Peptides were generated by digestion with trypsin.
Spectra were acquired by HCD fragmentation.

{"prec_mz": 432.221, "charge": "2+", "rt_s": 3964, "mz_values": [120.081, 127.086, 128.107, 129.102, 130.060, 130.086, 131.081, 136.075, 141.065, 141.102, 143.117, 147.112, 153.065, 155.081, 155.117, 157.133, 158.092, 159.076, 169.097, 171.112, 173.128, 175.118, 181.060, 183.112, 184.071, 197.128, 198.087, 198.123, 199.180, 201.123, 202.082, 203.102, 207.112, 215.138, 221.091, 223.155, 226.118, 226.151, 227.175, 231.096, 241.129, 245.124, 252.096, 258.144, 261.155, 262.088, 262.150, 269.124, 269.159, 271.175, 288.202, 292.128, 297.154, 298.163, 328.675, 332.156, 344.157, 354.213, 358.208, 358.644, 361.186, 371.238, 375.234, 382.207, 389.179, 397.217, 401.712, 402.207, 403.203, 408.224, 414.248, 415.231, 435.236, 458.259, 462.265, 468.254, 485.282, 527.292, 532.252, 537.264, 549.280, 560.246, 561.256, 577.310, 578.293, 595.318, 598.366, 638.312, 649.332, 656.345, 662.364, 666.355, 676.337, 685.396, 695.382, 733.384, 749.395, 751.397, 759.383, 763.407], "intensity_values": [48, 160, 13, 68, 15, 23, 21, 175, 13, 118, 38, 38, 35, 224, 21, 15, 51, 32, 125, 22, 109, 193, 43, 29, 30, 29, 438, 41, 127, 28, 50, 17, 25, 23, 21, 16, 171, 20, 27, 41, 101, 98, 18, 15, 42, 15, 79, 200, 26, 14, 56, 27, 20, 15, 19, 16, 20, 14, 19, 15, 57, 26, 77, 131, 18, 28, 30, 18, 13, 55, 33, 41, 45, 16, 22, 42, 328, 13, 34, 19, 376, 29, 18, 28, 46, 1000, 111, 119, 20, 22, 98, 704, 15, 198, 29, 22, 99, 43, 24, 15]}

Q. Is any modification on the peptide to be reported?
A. Yes. On the peptide: carbamylation on the N-terminus.

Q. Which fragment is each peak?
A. 175.118 y1 +R; 262.150 y2 +S; 375.234 y3 +L; 595.318 y5 +YG; 298.163 y5++; 666.355 y6 +A; 763.407 y7 +P; 382.207 y7++; 198.087 b2 +(carb)-GP; 269.124 b3 +A; 158.092 y1-NH3; 245.124 y2-NH3; 358.208 y3-NH3; 414.248 y4-H2O; 415.231 y4-NH3; 577.310 y5-H2O; 578.293 y5-NH3; 649.332 y6-NH3; 241.129 a3; 141.102 int. PA-CO; 143.117 int. GL-CO; 169.097 int. PA; 171.112 int. GL; 173.128 int. LS-CO; 183.112 int. LS-H2O; 201.123 int. LS; 221.091 int. YG; 258.144 int. GLS; 292.128 int. AYG; 389.179 int. PAYG; 136.075 immonium Y

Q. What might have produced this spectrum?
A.
  (carb)-GPAYGLSR, probability 99%

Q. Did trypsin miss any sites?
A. No missed cleavages.

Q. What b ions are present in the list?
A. b2 and b3.